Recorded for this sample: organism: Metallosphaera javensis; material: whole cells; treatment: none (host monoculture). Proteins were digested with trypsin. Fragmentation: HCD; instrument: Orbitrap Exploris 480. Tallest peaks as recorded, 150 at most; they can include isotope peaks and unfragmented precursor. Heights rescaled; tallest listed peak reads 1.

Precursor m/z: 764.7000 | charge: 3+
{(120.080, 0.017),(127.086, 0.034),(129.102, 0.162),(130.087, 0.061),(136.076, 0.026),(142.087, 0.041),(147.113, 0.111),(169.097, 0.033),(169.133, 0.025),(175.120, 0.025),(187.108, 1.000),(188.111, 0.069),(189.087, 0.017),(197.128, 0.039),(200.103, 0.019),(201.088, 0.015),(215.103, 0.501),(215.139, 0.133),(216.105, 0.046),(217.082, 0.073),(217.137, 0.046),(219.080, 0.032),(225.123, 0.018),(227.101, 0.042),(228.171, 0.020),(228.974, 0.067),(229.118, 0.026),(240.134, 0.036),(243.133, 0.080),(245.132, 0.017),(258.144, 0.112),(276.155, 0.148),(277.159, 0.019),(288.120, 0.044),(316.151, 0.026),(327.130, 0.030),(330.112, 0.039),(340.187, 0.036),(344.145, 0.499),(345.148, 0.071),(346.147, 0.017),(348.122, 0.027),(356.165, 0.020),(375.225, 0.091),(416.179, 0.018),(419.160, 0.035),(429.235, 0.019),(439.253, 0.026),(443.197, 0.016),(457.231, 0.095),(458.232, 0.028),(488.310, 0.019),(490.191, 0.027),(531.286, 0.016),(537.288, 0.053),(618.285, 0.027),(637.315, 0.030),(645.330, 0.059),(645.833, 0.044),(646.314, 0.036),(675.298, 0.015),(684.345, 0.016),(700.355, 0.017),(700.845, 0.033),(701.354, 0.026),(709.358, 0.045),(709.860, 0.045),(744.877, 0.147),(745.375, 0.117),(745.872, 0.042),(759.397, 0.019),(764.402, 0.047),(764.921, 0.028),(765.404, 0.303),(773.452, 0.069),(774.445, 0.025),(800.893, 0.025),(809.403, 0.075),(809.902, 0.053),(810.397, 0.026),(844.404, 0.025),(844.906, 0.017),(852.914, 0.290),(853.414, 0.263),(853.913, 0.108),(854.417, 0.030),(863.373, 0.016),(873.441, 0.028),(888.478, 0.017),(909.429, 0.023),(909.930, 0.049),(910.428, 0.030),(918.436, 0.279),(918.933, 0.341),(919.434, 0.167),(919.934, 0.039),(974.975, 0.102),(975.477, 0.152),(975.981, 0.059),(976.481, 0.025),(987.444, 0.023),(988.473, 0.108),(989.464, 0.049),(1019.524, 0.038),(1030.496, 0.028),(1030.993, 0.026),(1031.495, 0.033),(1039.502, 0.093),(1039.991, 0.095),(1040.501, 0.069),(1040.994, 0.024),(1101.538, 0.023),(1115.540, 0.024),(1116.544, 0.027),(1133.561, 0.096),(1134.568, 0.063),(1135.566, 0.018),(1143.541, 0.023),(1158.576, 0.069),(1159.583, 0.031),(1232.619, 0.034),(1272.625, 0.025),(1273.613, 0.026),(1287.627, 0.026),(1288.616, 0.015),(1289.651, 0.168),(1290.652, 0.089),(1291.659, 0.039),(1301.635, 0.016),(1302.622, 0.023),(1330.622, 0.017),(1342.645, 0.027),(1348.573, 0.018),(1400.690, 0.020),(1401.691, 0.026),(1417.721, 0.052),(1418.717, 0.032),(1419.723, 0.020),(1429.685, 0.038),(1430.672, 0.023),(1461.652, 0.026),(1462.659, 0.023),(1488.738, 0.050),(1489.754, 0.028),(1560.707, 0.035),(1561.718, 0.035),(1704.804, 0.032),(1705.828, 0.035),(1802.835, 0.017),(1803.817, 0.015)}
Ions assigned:
- y1+, 147.113
- y2+, 276.155
- y3+, 375.225
- y4+, 488.310
- y6+, 773.452
- y7+, 888.478
- y8+, 1019.524
- y9+, 1133.561
- y10+, 1232.619
- y11+, 1289.651
- y11++, 645.330
- y12+, 1417.721
- y12++, 709.358
- y13+, 1488.738
- y13++, 744.877
- y14++, 809.403
- y15+, 1704.804
- y15++, 852.914
- y16++, 918.436
- y17++, 974.975
- y18++, 1039.502
- b2+, 215.103
- b3+, 344.145
- b4+, 457.231
- b6+, 675.298
- y1-H2O+, 129.102
- y1-NH3+, 130.087
- y2-H2O+, 258.144
- y9-H2O+, 1115.540
- y9-NH3+, 1116.544
- y11-NH3+, 1272.625
- y12-NH3+, 1400.690
- y12-H2O++, 700.355
- y12-NH3++, 700.845
- y14-NH3++, 800.893
- y15-NH3++, 844.404
- y16-H2O++, 909.429
- y16-NH3++, 909.930
- y18-H2O++, 1030.496
- a2+, 187.108
- a3+, 316.151
- a4+, 429.235
- int SE-CO, 189.087
- int AQ, 200.103
- int EA, 201.088
- int EI-CO, 215.139
- int SE, 217.082
- int IM-CO, 217.137
- int MS, 219.080
- int EI-H2O, 225.123
- int VE, 229.118
- int EI, 243.133
- int IM, 245.132
- int SEA, 288.120
- int MSE-H2O, 330.112
- int MSE, 348.122
- int SEAQ, 416.179
- int MSEA, 419.160
- a2+ iso1, 188.111
- b2+ iso1, 216.105
- y2+ iso1, 277.159
- b3+ iso1, 345.148
- b4+ iso1, 458.232
- y11++ iso1, 645.833
- y12++ iso1, 709.860
- y13++ iso1, 745.375
- y13++ iso2, 745.872
- y14++ iso1, 809.902
- y14++ iso2, 810.397
- y15-NH3++ iso1, 844.906
- y15++ iso1, 853.414
- y15++ iso2, 853.913
- y15++ iso3, 854.417
- y16-NH3++ iso1, 910.428
- y16++ iso1, 918.933
- y16++ iso2, 919.434
- y16++ iso3, 919.934
- y17++ iso1, 975.477
- y17++ iso2, 975.981
- y17++ iso3, 976.481
- y18-H2O++ iso1, 1030.993
- y18-H2O++ iso2, 1031.495
- y9+ iso1, 1134.568
- y9+ iso2, 1135.566
- y11+ iso1, 1290.652
- y11+ iso2, 1291.659
- y12-NH3+ iso1, 1401.691
- y12+ iso1, 1418.717
- y12+ iso2, 1419.723
- y13+ iso1, 1489.754
Best hit: DVEIMSEAQGVNMDREIVEK (confidence 99%)
Precursor mass error: +0.4 ppm
Bond coverage: 17 of 19
Order taken from the database: D1-V2, R15-E16